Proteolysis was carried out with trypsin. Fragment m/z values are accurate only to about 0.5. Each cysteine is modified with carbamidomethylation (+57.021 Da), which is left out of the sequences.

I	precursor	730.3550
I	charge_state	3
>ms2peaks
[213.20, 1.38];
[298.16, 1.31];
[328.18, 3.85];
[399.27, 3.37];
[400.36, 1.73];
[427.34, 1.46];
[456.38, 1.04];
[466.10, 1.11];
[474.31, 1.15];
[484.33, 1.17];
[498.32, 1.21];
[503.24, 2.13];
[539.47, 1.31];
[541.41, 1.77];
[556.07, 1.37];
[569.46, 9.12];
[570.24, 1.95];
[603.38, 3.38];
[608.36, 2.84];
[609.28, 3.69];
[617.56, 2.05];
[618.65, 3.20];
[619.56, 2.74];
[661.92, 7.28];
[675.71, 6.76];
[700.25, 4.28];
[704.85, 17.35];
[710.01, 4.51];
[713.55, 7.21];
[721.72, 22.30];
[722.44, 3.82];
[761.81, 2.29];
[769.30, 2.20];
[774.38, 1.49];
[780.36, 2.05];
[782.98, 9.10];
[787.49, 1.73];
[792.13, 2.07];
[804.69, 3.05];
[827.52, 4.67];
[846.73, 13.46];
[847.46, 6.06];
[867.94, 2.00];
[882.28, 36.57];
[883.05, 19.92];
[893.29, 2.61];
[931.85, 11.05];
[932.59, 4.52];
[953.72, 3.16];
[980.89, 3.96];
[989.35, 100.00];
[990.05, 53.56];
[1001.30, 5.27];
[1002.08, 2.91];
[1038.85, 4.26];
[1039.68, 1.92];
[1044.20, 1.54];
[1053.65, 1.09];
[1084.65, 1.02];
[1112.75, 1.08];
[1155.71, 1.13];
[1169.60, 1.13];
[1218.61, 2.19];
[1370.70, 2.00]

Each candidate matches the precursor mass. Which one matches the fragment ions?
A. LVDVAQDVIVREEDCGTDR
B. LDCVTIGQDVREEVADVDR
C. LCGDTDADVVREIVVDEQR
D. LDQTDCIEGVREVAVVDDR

LVDVAQDVIVREEDCGTDR, candidate A.

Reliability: secure
Marked peaks: 569.46 = y9++, 618.65 = y10++, 846.73 = y14++, 882.28 = y15++, 931.85 = y16++, 989.35 = y17++, 328.18 = b3, 953.72 = b9, 1218.61 = y10-H2O, 609.28 = b6-NH3, 399.27 = a4